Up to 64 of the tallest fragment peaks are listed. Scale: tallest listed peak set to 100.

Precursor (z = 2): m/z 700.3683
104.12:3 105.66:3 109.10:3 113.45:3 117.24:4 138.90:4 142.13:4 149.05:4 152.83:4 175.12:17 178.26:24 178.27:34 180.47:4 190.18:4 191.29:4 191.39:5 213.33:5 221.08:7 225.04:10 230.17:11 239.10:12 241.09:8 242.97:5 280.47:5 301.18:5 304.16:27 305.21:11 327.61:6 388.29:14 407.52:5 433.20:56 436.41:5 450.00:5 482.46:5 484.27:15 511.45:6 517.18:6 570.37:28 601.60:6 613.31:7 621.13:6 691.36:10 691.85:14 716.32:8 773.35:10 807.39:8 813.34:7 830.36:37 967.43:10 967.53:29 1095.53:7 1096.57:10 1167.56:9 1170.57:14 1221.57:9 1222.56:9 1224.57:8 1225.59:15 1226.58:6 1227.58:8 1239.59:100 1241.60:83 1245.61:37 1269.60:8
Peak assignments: y_1 175.12, y_2 304.16, y_3 433.20, y_6 716.32, y_7 773.35, y_8 830.36, y_9 967.43, b_2 570.37, b_7 967.53, b_7 2+ 484.27, b_8 1096.57, b_9 1225.59, b_9 2+ 613.31, y_8-NH3 813.34, parent-H2O 2+ 691.36, parent-NH3 2+ 691.85, intact tag 305.21
Shortlist:
#1 K[+304.2071]HGGPADEER (0.55)
#2 [+304.2071]-KHGGPADEER (0.35)
Source protein: Superoxide dismutase [Cu-Zn] (Sod1, P08228)
Position in protein: 71-80
Observed mass: 1398.722 Da

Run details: Source species: Mus musculus. The sample: material: heart. enzyme=trypsin. Instrument: Orbitrap Fusion Lumos (fragmentation by HCD).